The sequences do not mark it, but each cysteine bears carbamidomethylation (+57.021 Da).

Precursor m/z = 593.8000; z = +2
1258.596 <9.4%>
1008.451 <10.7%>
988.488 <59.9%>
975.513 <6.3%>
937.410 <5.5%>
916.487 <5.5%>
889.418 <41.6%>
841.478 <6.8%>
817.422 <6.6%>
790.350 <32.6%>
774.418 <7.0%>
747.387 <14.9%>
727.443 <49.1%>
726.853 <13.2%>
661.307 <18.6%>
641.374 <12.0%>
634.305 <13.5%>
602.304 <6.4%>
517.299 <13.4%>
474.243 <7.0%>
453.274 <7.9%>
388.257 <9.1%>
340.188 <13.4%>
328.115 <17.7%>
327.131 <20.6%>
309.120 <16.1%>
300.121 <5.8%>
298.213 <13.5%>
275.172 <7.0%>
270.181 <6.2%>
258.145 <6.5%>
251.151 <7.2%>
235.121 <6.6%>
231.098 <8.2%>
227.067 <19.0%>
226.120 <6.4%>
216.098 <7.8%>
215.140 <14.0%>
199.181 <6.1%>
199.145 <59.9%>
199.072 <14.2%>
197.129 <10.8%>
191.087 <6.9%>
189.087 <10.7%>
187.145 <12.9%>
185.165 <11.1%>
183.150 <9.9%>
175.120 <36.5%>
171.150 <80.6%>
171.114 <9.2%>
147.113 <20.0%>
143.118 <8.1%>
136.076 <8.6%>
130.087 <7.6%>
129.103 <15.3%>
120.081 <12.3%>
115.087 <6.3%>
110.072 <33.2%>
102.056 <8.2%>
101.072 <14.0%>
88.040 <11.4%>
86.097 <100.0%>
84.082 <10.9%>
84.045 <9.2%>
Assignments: 86.097 = immonium L/I, 327.131 = b3, 147.113 = y1, 309.120 = b3-H2O, 129.103 = y1-H2O, 747.387 = y7, 199.072 = b2, 101.072 = immonium Q, 634.305 = y6, 84.082 = immonium K-NH3, 84.045 = a1, 102.056 = immonium E, 130.087 = y1-NH3, 258.145 = y2-H2O
Assignment: (pyro)-QSQILTAEGEK
Posterior probability: 99%
PTMs: cyclisation to pyroglutamate on the N-terminus; Formula: C50H83N13O20; Mass error: -1.9 ppm; Explained intensity: 25%; Bond coverage: 5 of 10; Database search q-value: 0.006; From protein: Modulator of FtsH protease HflK (hflK1, A0ABY3Z932); Position in protein: 197-207; Order taken from the database: Q1-S2, T6-E10

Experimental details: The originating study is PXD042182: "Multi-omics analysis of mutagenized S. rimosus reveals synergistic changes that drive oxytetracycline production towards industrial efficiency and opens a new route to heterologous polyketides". The sample was prepared from Streptomyces rimosus subsp. rimosus. Sample conditions: material: cells. The protein sample was treated with trypsin for digestion. Instrument | Q Exactive HF. Fragment m/z values are singly charged equivalents where a charge could be assigned, and as recorded otherwise.